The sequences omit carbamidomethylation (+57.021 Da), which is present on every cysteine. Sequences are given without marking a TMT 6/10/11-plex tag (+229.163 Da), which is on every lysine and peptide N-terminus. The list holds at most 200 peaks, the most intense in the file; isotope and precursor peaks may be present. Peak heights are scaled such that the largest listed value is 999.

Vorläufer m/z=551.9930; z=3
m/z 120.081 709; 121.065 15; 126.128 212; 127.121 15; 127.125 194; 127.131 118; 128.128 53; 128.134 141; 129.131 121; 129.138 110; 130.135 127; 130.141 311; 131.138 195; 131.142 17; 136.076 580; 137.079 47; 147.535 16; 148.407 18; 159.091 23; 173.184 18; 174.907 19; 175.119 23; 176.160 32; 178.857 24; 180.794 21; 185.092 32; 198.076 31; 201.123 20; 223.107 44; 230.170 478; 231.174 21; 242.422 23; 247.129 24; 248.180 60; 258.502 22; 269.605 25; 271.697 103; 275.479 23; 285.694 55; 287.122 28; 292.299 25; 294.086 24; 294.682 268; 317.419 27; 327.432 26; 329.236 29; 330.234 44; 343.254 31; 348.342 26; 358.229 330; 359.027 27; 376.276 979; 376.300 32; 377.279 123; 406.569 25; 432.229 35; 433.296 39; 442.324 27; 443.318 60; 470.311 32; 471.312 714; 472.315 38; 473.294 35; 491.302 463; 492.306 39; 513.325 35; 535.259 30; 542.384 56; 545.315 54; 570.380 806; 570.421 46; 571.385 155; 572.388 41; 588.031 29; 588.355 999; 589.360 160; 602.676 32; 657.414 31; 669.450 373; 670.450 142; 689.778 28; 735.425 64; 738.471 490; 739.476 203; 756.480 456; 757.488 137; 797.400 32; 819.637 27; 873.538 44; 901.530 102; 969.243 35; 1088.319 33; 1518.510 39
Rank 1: QLVVSYFPDK
Match confidence: very high, 99%
PTMs: only the fixed ones; Formula: C73[13C]8H126N14[15N]2O20; Calculated mass: 1652.9543 Da; Error: +1.7 ppm; Cleavages seen: 9 of 9; Species: Homo sapiens
Peak labels:
* 376.276 = y_1
* 491.302 = y_2
* 588.355 = y_3
* 294.682 = y_3 2+
* 735.425 = y_4
* 358.229 = b_1
* 471.312 = b_2
* 570.380 = b_3
* 669.450 = b_4
* 756.480 = b_5
* 473.294 = y_2-H2O
* 738.471 = b_5-H2O
* 901.530 = b_6-H2O
* 330.234 = a_1
* 443.318 = a_2
* 542.384 = a_3
* 120.081 = imm F
* 136.076 = imm Y
* 230.170 = cleaved tag
* 126.128 = reporter ion
* 127.121 = reporter ion
* 127.125 = reporter ion
* 127.131 = reporter ion
* 128.128 = reporter ion
* 128.134 = reporter ion
* 129.131 = reporter ion
* 129.138 = reporter ion
* 130.135 = reporter ion
* 130.141 = reporter ion
* 131.138 = reporter ion
* 131.142 = reporter ion
* 137.079 = imm Y isotope
* 231.174 = cleaved tag isotope
* 377.279 = y_1 isotope
* 472.315 = b_2 isotope
* 492.306 = y_2 isotope
* 571.385 = b_3 isotope
* 572.388 = b_3 2nd isotope
* 589.360 = y_3 isotope
* 670.450 = b_4 isotope
* 739.476 = b_5-H2O isotope
* 757.488 = b_5 isotope

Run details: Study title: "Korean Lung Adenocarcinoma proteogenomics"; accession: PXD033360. Species: Homo sapiens. Recorded for this sample: material: lung tissue; clinical group: never-smoker lung adenocarcinoma without EGFR or ALK alteration; extract: tryptic peptides, high-pH reversed-phase fraction, global proteome; fraction: 12. Peptides were generated by digestion with trypsin. Instrument and fragmentation method: Q Exactive, HCD.